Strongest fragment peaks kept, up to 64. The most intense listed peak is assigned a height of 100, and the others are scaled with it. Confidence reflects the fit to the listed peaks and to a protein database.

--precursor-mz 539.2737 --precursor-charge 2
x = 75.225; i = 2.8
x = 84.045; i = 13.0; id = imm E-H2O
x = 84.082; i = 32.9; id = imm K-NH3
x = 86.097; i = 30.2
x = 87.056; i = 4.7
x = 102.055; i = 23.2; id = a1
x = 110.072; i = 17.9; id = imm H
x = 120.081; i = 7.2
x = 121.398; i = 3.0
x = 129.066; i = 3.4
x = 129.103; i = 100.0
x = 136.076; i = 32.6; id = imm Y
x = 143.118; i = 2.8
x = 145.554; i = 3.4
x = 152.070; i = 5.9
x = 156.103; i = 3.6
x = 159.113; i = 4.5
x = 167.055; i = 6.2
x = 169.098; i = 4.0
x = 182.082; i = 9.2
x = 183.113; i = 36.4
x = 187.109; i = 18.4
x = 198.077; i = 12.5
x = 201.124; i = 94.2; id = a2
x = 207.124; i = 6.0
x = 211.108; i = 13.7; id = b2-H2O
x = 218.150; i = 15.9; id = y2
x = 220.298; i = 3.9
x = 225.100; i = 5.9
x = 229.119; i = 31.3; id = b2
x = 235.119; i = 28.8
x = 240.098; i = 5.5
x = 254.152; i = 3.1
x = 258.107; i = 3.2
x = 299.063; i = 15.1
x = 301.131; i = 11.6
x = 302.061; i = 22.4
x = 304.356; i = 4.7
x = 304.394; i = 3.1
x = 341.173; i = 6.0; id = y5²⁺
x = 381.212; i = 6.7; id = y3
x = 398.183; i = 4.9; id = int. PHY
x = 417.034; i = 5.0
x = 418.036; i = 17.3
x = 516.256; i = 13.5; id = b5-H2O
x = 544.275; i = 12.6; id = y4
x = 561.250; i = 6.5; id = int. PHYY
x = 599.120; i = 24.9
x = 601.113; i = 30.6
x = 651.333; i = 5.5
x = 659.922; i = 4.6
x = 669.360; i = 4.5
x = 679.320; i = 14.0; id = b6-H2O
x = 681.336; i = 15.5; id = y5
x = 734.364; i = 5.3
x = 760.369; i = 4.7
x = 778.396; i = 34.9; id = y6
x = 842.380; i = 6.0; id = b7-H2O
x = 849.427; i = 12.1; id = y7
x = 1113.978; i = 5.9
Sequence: EVAPHYYKA - 0.99
Calculated mass: 1076.5291 Da | Intensity explained: 46% | Order not shown by the fragments: E1-V2, K8-A9

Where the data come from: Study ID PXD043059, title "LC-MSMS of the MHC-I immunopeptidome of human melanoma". Taxonomy: Homo sapiens. Conditions of this sample: extract: MHC class I immunoprecipitated peptides. A protease was not used on the sample before the peptides were measured. Instrument of acquisition: orbitrap.